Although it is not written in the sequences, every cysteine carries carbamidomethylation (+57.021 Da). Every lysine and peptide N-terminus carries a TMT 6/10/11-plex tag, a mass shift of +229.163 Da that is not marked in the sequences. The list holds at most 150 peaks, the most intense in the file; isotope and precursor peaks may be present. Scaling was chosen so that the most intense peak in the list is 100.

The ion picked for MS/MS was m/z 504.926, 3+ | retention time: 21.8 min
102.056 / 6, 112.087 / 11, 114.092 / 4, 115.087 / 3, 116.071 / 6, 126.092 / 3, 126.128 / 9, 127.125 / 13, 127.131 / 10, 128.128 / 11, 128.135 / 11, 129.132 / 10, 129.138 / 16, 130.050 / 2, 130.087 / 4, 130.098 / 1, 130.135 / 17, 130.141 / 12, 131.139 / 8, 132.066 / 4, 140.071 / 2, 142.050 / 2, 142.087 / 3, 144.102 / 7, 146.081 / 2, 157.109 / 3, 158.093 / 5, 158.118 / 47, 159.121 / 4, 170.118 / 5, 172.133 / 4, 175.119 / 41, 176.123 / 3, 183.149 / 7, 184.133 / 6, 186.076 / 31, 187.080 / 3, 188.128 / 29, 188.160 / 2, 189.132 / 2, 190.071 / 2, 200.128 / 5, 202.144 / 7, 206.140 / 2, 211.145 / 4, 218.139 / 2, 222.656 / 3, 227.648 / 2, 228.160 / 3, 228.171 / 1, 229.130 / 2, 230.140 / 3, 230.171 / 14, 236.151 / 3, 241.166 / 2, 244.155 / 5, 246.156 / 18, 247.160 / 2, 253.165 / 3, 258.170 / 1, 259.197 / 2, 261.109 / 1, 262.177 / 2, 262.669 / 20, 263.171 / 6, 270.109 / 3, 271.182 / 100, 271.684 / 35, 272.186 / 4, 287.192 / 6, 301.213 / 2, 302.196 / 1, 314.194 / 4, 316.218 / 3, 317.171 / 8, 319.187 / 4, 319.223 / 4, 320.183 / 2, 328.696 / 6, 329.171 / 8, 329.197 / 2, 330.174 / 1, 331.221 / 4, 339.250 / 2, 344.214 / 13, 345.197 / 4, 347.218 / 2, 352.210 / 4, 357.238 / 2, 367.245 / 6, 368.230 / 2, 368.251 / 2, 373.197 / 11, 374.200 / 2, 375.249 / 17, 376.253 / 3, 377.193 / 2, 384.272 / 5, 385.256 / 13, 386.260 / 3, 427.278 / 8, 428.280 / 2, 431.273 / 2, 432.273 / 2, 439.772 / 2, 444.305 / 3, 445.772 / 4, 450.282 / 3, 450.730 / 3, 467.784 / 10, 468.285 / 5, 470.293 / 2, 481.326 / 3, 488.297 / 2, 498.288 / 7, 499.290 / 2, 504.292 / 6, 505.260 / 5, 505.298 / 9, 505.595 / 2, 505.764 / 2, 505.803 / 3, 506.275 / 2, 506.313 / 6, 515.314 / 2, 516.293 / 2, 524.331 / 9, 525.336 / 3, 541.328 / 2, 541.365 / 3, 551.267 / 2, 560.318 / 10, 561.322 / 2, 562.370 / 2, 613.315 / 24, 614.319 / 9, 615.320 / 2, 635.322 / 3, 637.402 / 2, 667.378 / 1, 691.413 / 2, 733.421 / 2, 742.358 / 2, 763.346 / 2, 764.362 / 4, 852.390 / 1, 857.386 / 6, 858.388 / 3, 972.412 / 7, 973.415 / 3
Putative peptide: GGPGDEDDPLRR, probability 99%
PTMs: only the fixed ones
Monoisotopic mass: 1511.7531 Da
Protein's organism: Mus musculus
Order not shown by the fragments: P3-G4
Ions assigned: 102.056: immonium E | 112.087: immonium R-NH3 | 126.128: tag reporter | 127.125: tag reporter | 127.131: tag reporter | 128.128: tag reporter | 128.135: tag reporter | 129.132: tag reporter | 129.138: tag reporter | 130.135: tag reporter | 130.141: tag reporter | 131.139: tag reporter | 157.109: y1-H2O | 158.093: y1-NH3 | 175.119: y1 | 176.123: y1 isotope | 222.656: y3(2+) | 230.171: intact tag | 259.197: a1 | 262.669: y4-NH3(2+) | 263.171: y4-NH3(2+) isotope | 270.109: int PGD | 271.182: y4(2+) | 271.684: y4(2+) isotope | 272.186: y4(2+) 2nd isotope | 287.192: b1 | 314.194: y2-NH3 | 316.218: a2 | 320.183: y5-NH3(2+) | 328.696: y5(2+) | 329.197: y5(2+) isotope | 331.221: y2 | 344.214: b2 | 367.245: int PLR | 368.251: int PLR isotope | 427.278: y3-NH3 | 428.280: y3-NH3 isotope | 444.305: y3 | 450.730: y7(2+) | 470.293: a4 | 498.288: b4 | 499.290: b4 isotope | 524.331: y4-NH3 | 525.336: y4-NH3 isotope | 613.315: b5 | 614.319: b5 isotope | 615.320: b5 2nd isotope | 742.358: b6 | 857.386: b7 | 858.388: b7 isotope | 972.412: b8 | 973.415: b8 isotope

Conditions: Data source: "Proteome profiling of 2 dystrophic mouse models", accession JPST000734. Taxon: Mus musculus. The sample: strain: C57BL/6 background; material: tibialis anterior muscle; health: mixed: healthy and Duchenne muscular dystrophy models; time: 80 weeks of age; multiplexed genotypes: wild type, mdx, mdx52 (3 mice each); fraction: IEF fraction 29. Enzyme: trypsin. The peptide ions were fragmented by HCD; the mass spectrometer was Q Exactive.